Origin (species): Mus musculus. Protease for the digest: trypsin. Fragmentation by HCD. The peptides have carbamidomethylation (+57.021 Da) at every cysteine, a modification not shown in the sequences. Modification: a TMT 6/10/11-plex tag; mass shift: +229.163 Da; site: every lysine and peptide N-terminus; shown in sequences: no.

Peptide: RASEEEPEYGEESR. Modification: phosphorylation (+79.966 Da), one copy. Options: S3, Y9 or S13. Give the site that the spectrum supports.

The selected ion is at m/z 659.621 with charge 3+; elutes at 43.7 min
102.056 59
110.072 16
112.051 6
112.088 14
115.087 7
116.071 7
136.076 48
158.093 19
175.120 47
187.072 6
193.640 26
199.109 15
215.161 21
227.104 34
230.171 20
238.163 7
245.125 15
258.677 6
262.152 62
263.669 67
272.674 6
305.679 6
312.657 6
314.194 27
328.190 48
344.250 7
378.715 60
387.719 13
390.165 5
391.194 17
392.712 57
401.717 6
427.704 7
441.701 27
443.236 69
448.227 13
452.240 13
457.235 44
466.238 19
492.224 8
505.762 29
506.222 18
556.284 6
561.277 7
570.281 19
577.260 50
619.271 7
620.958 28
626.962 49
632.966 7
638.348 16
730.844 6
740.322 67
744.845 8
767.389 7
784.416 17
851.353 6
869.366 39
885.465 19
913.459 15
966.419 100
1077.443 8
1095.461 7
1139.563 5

A modification at S3 accounts for y(6) at 740.322, y(7) at 869.366 and y(8) at 966.419, whereas one at Y9 does not. Placement on S3 fits y(2) at 262.152, y(6) at 740.322 and y(8) at 966.419; placement on S13 does not. The answer is S3, corresponding to RAS(+79.97)EEEPEYGEESR.

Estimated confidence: firm, 99%
Marked peaks:
m/z 102.06: Imm-E
m/z 112.09: Imm-R-NH3
m/z 136.08: Imm-Y
m/z 158.09: y(1)-NH3
m/z 175.12: y(1)
m/z 187.07: internal GE
m/z 193.64: b(1)²⁺
m/z 199.11: internal EP-CO
m/z 227.10: internal EP
m/z 230.17: intact tag
m/z 245.13: y(2)-NH3
m/z 262.15: y(2)
m/z 263.67: b(3)-H3PO4²⁺
m/z 312.66: b(3)²⁺
m/z 328.19: b(4)-H3PO4²⁺
m/z 390.17: internal PEY
m/z 391.19: y(3)
m/z 392.71: b(5)-H3PO4²⁺
m/z 441.70: b(5)²⁺
m/z 457.24: b(6)-H3PO4²⁺
m/z 505.76: b(7)-H3PO4²⁺
m/z 506.22: b(6)²⁺
m/z 570.28: b(8)-H3PO4²⁺
m/z 577.26: y(5)
m/z 619.27: b(8)²⁺
m/z 626.96: parent-H3PO4³⁺
m/z 740.32: y(6)
m/z 744.85: b(11)-H3PO4²⁺
m/z 784.42: b(5)-H3PO4
m/z 851.35: y(7)-H2O
m/z 869.37: y(7)
m/z 913.46: b(6)-H3PO4
m/z 966.42: y(8)
m/z 1077.44: y(9)-H2O
m/z 1095.46: y(9)
m/z 1139.56: b(8)-H3PO4